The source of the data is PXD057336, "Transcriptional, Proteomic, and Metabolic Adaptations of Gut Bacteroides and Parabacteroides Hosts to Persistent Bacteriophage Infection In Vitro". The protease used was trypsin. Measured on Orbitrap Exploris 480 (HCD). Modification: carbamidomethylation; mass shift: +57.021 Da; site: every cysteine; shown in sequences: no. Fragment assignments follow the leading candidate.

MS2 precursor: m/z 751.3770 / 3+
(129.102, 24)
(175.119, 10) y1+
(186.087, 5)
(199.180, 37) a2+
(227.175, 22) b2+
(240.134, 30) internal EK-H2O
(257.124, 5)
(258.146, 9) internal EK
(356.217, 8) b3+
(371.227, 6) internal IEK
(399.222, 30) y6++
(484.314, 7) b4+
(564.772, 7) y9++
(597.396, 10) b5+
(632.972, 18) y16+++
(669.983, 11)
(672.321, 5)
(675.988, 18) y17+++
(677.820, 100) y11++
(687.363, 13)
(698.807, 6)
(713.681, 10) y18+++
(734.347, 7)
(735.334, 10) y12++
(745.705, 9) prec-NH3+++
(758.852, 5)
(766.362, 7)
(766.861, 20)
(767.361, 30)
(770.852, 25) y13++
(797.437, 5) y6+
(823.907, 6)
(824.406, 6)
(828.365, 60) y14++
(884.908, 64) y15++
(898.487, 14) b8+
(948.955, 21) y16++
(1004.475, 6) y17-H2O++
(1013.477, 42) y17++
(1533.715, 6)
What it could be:
1. IIEKIDADPESEDVRHTER (confident, 99%)
Calculated mass: 2251.1081 Da
Matched intensity: 79%
Cleavages seen: 11 of 18
Protein: Vitamin B12-dependent ribonucleotide reductase (DWX27_15670, A0A3E4KYZ8)
Location: 360-378
Precursor neutral mass: 2251.109 Da
Residues whose order the peaks leave open: P9-E10, S11-D13, V14-E18